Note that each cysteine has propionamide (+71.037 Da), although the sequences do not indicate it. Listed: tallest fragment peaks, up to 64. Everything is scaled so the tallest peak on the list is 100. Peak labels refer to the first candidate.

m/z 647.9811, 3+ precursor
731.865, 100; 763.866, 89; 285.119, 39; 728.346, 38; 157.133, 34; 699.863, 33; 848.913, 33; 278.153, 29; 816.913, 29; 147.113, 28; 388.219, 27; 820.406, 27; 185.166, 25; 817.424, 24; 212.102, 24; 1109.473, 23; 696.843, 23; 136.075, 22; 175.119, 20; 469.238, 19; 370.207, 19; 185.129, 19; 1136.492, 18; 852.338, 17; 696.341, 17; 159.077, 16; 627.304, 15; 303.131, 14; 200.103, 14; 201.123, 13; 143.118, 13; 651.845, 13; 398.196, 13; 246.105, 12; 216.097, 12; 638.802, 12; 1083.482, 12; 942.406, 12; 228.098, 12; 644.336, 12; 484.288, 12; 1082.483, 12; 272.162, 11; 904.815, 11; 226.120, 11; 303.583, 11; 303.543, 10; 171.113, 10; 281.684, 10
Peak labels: 147.113 is y1, 216.097 is int GTG, 228.098 is b3-H2O, 246.105 is b3, 272.162 is int TGI, 278.153 is y2, 285.119 is b4-H2O, 303.131 is b4, 398.196 is b5-H2O, 469.238 is b6-H2O, 627.304 is y10++, 696.341 is y12-CH4SO++, 696.843 is y12-CH4SO++ isotope, 728.346 is y12++, 731.865 is y13-CH4SO++, 763.866 is y13++, 816.913 is y15-CH4SO++, 820.406 is y14++, 848.913 is y15++
Call: SGTGIAAMSVM[+15.9949]RPEM[+15.9949]IMK (confidence 0.60); else SGTGIAAM[+15.9949]SVM[+15.9949]RPEMIMK (confidence 0.10); else SGTGIAAM[+15.9949]SVMRPEM[+15.9949]IMK (confidence 0.10)
The site of the modification is ambiguous.
Neutral mass: 1940.921 Da

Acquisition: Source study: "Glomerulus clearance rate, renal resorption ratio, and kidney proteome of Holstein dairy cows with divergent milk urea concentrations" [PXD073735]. Biological source: Bos taurus. Recorded for this sample: strain: German Holstein; material: kidney cortex and medulla; medium: total mixed ration, 15% crude protein. Protein digestion was performed with trypsin. MS used: Q Exactive HF.